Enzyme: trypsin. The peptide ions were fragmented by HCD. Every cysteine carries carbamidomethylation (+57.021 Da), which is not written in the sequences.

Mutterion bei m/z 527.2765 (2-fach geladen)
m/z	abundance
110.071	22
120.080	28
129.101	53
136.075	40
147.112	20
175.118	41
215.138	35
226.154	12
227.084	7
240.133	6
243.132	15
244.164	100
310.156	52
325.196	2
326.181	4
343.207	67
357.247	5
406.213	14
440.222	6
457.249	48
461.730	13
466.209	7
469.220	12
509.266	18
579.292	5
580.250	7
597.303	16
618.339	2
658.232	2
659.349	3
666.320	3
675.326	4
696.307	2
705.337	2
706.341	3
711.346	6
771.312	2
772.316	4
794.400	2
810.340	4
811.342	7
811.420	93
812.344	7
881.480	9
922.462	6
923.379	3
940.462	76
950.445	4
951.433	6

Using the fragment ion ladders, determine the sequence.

For the precursor at m/z 527.2765 in charge state 2+, the neutral mass is 1052.538 Da.

Start at 19.018 (water plus a proton) and follow the y series from the C-terminus:
y1 175.118: +156.100 = R
y3 343.207: +168.089 = a mass that would fit A + P
y4 457.249: +114.042 = N
y5 811.420: +354.171 = K(+226.08)
y6 940.462: +129.042 = E
Spacing between the final y ion and MH+: 113.08 = L/I

b series from the N-terminal end, starting value H+ (1.007):
b2 243.132: +242.125 = a mass that would fit E + L/I, or K + N
b3 597.303: +354.171 = K(+226.08)
b4 711.346: +114.043 = N
Subtracting water and the last b ion from MH+: 324.19 = an open gap

That gives LEK(bio)N[168.089 Da]R; these steps do not settle the rest. L stands for leucine or isoleucine, which have the same mass.

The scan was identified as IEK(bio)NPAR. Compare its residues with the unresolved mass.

The gap of 168.089 is PA, calculated 168.090.
Peptide mass: 1052.544 Da (calculated).

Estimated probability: 90%
Assignments:
| m/z | ion |
|---|---|
| 811.420 | y5 |
| 940.462 | y6 |
| 343.207 | y3 |
| 457.249 | y4 |
| 175.118 | y1 |
| 215.138 | a2 |
| 597.303 | b3 |
| 243.132 | b2 |
| 406.213 | y5++ |
| 461.730 | y6-H2O++ |
| 469.220 | int K(bio)N |
| 440.222 | b6++ |
| 711.346 | b4 |
| 579.292 | b3-H2O |
| 326.181 | y3-NH3 |
| 325.196 | y3-H2O |
| 794.400 | y5-NH3 |